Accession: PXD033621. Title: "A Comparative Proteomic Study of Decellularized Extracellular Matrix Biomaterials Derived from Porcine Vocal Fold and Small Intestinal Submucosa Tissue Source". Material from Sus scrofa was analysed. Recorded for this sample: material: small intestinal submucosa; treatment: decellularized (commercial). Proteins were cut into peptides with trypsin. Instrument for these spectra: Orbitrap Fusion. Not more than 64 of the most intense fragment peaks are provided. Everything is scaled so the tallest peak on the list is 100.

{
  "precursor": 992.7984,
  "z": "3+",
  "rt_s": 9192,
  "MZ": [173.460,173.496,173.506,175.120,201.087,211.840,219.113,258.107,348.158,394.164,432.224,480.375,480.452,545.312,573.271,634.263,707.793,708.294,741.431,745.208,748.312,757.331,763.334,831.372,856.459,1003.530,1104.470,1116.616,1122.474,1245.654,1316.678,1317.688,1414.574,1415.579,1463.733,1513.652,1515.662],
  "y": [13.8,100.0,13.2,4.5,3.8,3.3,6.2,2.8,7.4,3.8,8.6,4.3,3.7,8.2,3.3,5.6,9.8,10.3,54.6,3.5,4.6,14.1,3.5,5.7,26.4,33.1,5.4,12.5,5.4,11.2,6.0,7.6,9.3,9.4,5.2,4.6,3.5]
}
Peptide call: TVGM(diox)VAGDEETYEVFAELFDPVIQER 85%
Molecular formula: C131H198N30O47S
Calculated monoisotopic mass: 2975.3746 Da
Share of listed intensity explained: 50%
Backbone bonds with an ion: 12 of 25
Neutral mass: 2975.373 Da
Stretches of unproven order: T1-D8, E9-T11, Y12-E13, F15-A16, P21-V22, Q24-E25
Annotated peaks: {"y1": 175.120, "internal-AE": 201.087, "internal-FA": 219.113, "internal-FAE": 348.158, "internal-ETY": 394.164, "y3": 432.224, "y4": 545.312, "b6-H2O": 573.271, "y6": 741.431, "b8": 763.334, "y7": 856.459, "y8": 1003.530, "b11-H2O": 1104.470, "y9": 1116.616, "b11": 1122.474, "y10": 1245.654, "b13": 1414.574, "b13 iso1": 1415.579, "b14": 1513.652}